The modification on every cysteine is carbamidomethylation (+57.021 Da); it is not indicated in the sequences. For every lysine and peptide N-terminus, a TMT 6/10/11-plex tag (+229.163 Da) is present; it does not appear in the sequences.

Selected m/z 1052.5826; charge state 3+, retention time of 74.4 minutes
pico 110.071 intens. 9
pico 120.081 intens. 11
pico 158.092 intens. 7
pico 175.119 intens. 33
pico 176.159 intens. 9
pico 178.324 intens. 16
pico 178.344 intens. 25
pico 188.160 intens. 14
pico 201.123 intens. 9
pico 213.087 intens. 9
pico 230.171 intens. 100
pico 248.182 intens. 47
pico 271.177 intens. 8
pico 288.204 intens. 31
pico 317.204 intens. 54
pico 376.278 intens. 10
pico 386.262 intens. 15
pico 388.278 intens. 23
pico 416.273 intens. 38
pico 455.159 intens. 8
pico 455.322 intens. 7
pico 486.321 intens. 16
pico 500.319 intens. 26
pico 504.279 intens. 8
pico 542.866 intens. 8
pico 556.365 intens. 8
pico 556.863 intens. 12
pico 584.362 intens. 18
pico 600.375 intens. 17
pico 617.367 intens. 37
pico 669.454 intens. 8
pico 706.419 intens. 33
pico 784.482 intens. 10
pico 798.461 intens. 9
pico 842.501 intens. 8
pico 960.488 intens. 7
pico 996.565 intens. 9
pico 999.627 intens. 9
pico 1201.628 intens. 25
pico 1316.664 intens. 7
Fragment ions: {"158.092": "y1-NH3", "175.119": "y1", "201.123": "IS internal", "213.087": "PD internal", "230.171": "tag ion", "271.177": "y2-NH3", "288.204": "y2", "317.204": "b1", "388.278": "a2", "416.273": "b2", "455.322": "PK internal", "500.319": "b5^2+", "504.279": "y4", "556.863": "b6^2+", "584.362": "PKE internal", "600.375": "b7^2+", "617.367": "y5", "706.419": "b9^2+", "784.482": "PKEIS internal", "798.461": "b11-H2O^2+", "960.488": "y8", "999.627": "b5", "1201.628": "y10", "1316.664": "y11"}
Best hit: SVPKEISPDTTLLDLQNNDISELR
Certainty: 0.99
Other possibilities: n/a
Modified residues: only the fixed ones | Elemental formula: C131[13C]8H233N33[15N]2O47 | Species: Homo sapiens

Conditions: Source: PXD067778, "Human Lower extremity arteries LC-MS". The analysed material came from Homo sapiens. Conditions of this sample: material: lower extremity artery. The enzyme used for digestion was trypsin. Note that the data were acquired on TripleTOF 5600 with HCD fragmentation.